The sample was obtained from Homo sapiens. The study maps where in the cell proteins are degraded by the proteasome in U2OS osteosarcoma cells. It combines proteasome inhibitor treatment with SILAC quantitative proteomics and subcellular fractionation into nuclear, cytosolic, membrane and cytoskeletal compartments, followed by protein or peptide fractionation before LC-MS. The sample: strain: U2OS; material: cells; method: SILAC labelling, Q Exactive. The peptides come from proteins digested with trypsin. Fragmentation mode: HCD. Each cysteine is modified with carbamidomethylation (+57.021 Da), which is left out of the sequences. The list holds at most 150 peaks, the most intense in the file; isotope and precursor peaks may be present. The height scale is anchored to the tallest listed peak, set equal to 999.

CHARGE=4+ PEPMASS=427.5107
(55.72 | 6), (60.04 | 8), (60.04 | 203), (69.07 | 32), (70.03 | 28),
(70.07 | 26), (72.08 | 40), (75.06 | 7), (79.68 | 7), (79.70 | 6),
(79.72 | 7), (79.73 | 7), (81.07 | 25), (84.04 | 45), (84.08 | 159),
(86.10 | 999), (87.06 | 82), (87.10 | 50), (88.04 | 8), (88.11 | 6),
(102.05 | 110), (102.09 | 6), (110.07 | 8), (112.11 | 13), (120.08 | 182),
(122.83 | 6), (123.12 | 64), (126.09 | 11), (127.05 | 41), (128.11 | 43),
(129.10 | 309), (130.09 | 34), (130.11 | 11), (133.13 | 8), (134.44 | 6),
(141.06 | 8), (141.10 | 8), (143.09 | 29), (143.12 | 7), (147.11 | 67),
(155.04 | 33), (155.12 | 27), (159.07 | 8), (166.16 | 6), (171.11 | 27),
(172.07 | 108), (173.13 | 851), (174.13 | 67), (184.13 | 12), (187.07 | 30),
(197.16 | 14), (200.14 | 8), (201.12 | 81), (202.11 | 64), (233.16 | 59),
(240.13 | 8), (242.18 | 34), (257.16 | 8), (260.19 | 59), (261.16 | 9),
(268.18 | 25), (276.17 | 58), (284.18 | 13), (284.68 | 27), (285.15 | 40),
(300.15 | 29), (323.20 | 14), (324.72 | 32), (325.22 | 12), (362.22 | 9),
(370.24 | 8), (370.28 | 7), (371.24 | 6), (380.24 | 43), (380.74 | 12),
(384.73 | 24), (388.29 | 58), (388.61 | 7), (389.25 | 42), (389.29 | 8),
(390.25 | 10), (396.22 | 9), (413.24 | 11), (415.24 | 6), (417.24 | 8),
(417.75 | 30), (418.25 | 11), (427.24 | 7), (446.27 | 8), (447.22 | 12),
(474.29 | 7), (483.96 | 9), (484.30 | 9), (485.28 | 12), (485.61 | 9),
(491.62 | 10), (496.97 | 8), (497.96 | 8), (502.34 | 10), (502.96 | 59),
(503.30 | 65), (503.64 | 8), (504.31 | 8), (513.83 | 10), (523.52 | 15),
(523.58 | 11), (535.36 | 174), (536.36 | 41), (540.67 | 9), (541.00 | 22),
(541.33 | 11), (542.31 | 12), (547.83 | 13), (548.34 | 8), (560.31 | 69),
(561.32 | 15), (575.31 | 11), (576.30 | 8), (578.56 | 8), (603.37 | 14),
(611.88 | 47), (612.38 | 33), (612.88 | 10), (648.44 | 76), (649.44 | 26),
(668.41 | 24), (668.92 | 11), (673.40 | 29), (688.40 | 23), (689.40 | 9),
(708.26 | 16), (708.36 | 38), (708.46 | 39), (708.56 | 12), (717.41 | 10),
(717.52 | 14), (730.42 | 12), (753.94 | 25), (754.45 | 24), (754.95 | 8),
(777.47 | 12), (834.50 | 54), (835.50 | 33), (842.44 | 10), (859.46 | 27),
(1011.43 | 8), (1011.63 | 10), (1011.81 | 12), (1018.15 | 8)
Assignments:
L/I immonium: 86.10
a2: 173.13
y1-H2O: 129.10
a1: 60.04
F immonium: 120.08
y4: 535.36
K-NH3 immonium: 84.08
E immonium: 102.05
internal GN: 172.07
N immonium: 87.06
b2: 201.12
y5: 648.44
y1: 147.11
a2 13C: 174.13
y13^3+ 13C: 503.30
y13^3+: 502.96
internal FI-CO: 233.16
y2: 260.19
internal KF: 276.17
y3: 388.29
y7: 834.50
L/I immonium 13C: 87.10
y10^2+: 611.88
E-H2O immonium: 84.04
y6-H2O^2+: 380.24
y6^2+: 389.25
y4 13C: 536.36
internal LGN: 285.15
y2-H2O: 242.18
y1-NH3: 130.09
y10^2+ 13C: 612.38
y7 13C: 835.50
y5^2+: 324.72
internal GE: 187.07
y7^2+: 417.75
internal IGE: 300.15
internal LG: 171.11
y5 13C: 649.44
y4^2+: 268.18
y13^2+: 753.94
y13^2+ 13C: 754.45
y11^2+: 668.41
y10-NH3^2+: 603.37
y9^2+: 547.83
internal FIGE: 447.22
y6: 777.47
y6-H2O^2+ 13C: 380.74
y7^2+ 13C: 418.25
y11^2+ 13C: 668.92
y1-H2O 13C: 130.11
internal GNIK: 413.24
y10^2+ 13C2: 612.88
internal IKFI: 502.34
y12^3+: 483.96
internal FI: 261.16
y12^3+ 13C: 484.30
y14^3+: 540.67
internal KFIG: 446.27
y13^2+ 13C2: 754.95
y3 13C: 389.29
y13^3+ 13C2: 503.64
b3-H2O: 240.13
internal GE-CO: 159.07
internal LG-CO: 143.12
y3-H2O: 370.28
y8^2+: 474.29
Candidate: SLGNIKFIGELFKLK, toss-up, 50%; SIGNIKFIGELFKLK, toss-up, 50%
Mass alone cannot separate the I and L versions.
Observed mass: 1706.014 Da